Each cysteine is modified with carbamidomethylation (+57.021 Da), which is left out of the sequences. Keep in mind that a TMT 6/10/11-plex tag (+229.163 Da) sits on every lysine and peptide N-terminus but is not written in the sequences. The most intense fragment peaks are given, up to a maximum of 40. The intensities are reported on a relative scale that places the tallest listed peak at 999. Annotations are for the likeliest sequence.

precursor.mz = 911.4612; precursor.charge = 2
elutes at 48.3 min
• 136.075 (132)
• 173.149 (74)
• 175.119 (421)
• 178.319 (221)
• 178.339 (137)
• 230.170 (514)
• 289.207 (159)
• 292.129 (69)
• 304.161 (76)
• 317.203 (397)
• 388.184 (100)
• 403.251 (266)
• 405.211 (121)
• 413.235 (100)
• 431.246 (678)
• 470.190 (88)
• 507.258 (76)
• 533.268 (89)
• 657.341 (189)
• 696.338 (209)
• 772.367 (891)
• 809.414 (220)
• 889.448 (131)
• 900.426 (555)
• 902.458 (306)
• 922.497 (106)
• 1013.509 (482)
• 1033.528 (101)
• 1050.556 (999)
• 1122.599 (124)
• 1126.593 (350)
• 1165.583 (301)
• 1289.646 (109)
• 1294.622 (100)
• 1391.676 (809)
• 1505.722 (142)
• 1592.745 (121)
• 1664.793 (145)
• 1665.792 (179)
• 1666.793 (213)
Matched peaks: y1 175.119, y2 304.161, y3 405.211, y4 533.268, y6 809.414, y7 922.497, y8 1050.556, y9 1165.583, y10 1294.622, y11 1391.676, y12 1505.722, b1 317.203, b2 431.246, b4 657.341, b5 772.367, b6 900.426, b7 1013.509, b8 1126.593, b9 1289.646, y3-NH3 388.184, y8-NH3 1033.528, b2-H2O 413.235, a1 289.207, a2 403.251, prec-H2O²⁺ 902.458, internal-YQ 292.129, internal-PEDQ 470.190, immonium Y 136.075, whole tag 230.170
Ranking:
1) SNPEDQILYQTER, 99%
Elemental formula: C75[13C]4H125N20[15N]O28
Theoretical neutral mass: 1820.9107 Da
Explained intensity: 84%
Bond coverage: 12 of 12
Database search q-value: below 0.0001
Protein match: Malectin (MLEC, Q14165)
Residues: 91-103
Organism: Homo sapiens
Measured neutral mass: 1820.908 Da
Stretches of unproven order: none

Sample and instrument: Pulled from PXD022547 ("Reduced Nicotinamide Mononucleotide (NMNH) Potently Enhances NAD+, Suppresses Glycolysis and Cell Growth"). The sample was sourced from Homo sapiens. Sample conditions: material: cultured cells. Proteolytic enzyme: trypsin. For these measurements the instrument was Orbitrap Fusion Lumos and fragmentation was done by HCD.